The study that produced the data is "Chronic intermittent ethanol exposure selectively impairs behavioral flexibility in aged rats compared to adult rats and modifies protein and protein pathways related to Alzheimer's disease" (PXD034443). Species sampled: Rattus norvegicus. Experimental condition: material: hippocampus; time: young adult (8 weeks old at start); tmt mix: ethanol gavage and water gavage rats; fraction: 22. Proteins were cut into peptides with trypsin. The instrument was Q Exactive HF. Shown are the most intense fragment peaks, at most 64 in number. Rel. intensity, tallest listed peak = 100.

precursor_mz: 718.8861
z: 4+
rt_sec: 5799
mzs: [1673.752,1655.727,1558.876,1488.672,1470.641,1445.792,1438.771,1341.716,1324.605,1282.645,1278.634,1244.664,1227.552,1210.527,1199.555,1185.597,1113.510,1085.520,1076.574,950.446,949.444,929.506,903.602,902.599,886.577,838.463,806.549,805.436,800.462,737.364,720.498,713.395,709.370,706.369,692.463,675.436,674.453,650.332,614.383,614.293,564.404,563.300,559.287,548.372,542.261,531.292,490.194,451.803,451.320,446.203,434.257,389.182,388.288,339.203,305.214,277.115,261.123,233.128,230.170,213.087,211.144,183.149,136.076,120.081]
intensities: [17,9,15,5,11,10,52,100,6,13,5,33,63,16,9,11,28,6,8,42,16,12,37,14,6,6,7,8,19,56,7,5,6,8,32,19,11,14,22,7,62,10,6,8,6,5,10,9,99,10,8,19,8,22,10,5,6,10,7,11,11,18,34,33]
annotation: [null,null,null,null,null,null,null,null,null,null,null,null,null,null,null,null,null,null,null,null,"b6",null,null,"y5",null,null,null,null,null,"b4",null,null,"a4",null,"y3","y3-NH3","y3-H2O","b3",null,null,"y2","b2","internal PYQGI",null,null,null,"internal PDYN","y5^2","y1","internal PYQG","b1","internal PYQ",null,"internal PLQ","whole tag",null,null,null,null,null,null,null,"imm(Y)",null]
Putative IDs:
* [TMTpro]-EESSPDYNPYQGISVPLQLK[TMTpro]	90%
Modified residues: a TMTpro tag on the N-terminus and a TMTpro tag on K20
Share of listed intensity explained: 39%
Bond coverage: 9 of 19
Taxon: Rattus norvegicus